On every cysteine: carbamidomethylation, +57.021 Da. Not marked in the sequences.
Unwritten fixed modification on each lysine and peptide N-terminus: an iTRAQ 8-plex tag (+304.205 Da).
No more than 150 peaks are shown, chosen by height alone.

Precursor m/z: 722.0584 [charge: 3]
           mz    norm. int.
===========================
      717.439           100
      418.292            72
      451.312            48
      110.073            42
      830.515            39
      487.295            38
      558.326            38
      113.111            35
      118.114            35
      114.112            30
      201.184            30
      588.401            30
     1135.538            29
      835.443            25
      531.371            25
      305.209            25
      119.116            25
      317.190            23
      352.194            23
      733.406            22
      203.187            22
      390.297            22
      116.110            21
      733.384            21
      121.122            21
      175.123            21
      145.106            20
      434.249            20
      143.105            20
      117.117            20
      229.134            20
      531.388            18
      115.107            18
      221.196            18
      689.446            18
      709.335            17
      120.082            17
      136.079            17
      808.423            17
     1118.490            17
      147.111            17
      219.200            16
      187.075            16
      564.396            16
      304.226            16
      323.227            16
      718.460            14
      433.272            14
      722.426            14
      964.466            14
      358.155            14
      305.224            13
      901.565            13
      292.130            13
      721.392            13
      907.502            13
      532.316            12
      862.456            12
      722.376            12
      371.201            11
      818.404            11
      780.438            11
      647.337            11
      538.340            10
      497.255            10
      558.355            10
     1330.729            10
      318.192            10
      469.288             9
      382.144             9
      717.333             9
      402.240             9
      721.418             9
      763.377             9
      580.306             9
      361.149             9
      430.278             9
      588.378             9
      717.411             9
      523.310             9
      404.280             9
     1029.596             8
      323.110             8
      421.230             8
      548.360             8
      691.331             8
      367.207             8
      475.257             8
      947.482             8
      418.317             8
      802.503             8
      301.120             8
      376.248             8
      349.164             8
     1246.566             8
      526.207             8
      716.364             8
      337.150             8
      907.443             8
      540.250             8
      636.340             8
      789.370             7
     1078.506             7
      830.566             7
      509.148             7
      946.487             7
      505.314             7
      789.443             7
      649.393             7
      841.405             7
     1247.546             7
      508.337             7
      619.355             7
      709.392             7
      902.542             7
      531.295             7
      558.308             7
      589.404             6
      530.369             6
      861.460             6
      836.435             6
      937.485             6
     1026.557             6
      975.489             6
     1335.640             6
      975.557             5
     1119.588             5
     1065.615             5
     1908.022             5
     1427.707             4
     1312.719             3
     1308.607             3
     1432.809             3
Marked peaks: 317.190 -> y3, 430.278 -> y4, 487.295 -> y5, 558.326 -> y6, 835.443 -> y8, 964.466 -> y9, 1078.506 -> y10, 1135.538 -> y11, 418.292 -> b1, 531.388 -> b2, 588.401 -> b3, 717.439 -> b4, 830.515 -> b5, 901.565 -> b6, 1029.596 -> b7, 229.134 -> y2-NH3, 818.404 -> y8-NH3, 946.487 -> y9-H2O, 1246.566 -> y12-NH3, 1312.719 -> b10-NH3, 390.297 -> a1, 689.446 -> a4, 716.364 -> prec-NH3+++, 136.079 -> Y immonium, 305.209 -> whole tag, 113.111 -> reporter, 114.112 -> reporter, 115.107 -> reporter, 116.110 -> reporter, 117.117 -> reporter, 118.114 -> reporter, 119.116 -> reporter, 121.122 -> reporter, 318.192 -> y3 iso1, 589.404 -> b3 iso1, 947.482 -> y9-H2O iso1
Peptide: LLGEIAQGNENYAGIAAR [firm]
Mods: only the fixed ones
Monoisotopic mass: 2163.1591 Da
Precursor mass error: -2.6 ppm
Explained intensity: 43%
Bonds covered: 14 of 17
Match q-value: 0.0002
Residues the ladder does not order: N11-Y12, A16-R18

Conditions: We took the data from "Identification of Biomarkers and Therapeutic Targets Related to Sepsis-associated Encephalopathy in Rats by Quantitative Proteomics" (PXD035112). The sample is from Rattus norvegicus. Peptides were generated by digestion with trypsin. Spectra were acquired on TripleTOF 5600.